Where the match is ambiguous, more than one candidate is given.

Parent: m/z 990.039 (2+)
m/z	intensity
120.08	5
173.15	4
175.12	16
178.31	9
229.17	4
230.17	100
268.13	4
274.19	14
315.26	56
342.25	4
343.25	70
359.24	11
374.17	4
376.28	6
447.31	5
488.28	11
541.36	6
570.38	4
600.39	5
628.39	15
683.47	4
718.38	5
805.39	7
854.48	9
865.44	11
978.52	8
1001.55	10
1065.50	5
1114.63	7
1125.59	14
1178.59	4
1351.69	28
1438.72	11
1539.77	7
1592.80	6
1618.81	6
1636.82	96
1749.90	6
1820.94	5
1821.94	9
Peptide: [TMT6plex]-LPTSPEFLFTEEALR
Match confidence: very high
Modifications: a TMT 6/10/11-plex tag on the N-terminus
Elemental formula: C89[13C]4H144N19[15N]O27
Annotated peaks:
120.08	5	F immonium
173.15	4	unassigned
175.12	16	y_1
178.31	9	unassigned
229.17	4	unassigned
230.17	100	intact tag
268.13	4	unassigned
274.19	14	unassigned
315.26	56	a_1
342.25	4	unassigned
343.25	70	b_1
359.24	11	y_3
374.17	4	internal-PEF
376.28	6	unassigned
447.31	5	unassigned
488.28	11	y_4
541.36	6	b_3
570.38	4	unassigned
600.39	5	a_4
628.39	15	b_4
683.47	4	unassigned
718.38	5	y_6
805.39	7	unassigned
854.48	9	b_6
865.44	11	y_7
978.52	8	y_8
1001.55	10	b_7
1065.50	5	unassigned
1114.63	7	b_8
1125.59	14	y_9
1178.59	4	unassigned
1351.69	28	y_11
1438.72	11	y_12
1539.77	7	y_13
1592.80	6	unassigned
1618.81	6	y_14-H2O
1636.82	96	y_14
1749.90	6	unassigned
1820.94	5	unassigned
1821.94	9	unassigned

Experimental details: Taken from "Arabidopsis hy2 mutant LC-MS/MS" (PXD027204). Sample source (organism): Arabidopsis thaliana. Conditions of this sample: strain: Col-4; material: seedlings; genotype: wild type; medium: half-strength Murashige and Skoog, 1% sucrose, agar; fraction: 5. The peptides result from digestion with trypsin. MS/MS on Orbitrap Fusion Lumos, fragmentation by HCD.